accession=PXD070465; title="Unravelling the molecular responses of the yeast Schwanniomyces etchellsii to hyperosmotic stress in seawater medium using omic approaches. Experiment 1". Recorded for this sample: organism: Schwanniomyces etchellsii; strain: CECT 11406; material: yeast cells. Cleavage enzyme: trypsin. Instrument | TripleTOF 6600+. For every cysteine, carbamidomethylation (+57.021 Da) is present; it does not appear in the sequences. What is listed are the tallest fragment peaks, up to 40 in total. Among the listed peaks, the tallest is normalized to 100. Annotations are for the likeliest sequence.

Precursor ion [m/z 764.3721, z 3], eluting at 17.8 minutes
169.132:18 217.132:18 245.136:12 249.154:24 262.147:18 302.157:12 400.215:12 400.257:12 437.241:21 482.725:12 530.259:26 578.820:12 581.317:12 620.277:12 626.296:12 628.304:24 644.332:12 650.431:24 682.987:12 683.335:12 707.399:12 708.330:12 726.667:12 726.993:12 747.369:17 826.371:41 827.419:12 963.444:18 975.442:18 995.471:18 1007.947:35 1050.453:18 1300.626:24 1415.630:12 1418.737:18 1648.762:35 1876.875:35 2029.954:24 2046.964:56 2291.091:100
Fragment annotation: {"262.147": "y(2)", "826.371": "y(7)", "963.444": "y(8)", "1050.453": "y(9)", "1300.626": "y(11)", "1648.762": "y(15)", "1876.875": "y(17)", "995.471": "y(18)++", "2046.964": "y(19)", "245.136": "b(2)", "302.157": "b(3)", "530.259": "b(5)", "2029.954": "b(19)", "2291.091": "prec"}
Peptide call: LMGLDLPHGGHLSHGYQTDSR
Estimated confidence: 0.99
Modified residues: none; Calculated monoisotopic mass: 2290.0913 Da; Precursor mass error: +1.4 ppm; Bond coverage: 10 of 20; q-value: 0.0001; Observed mass: 2290.094 Da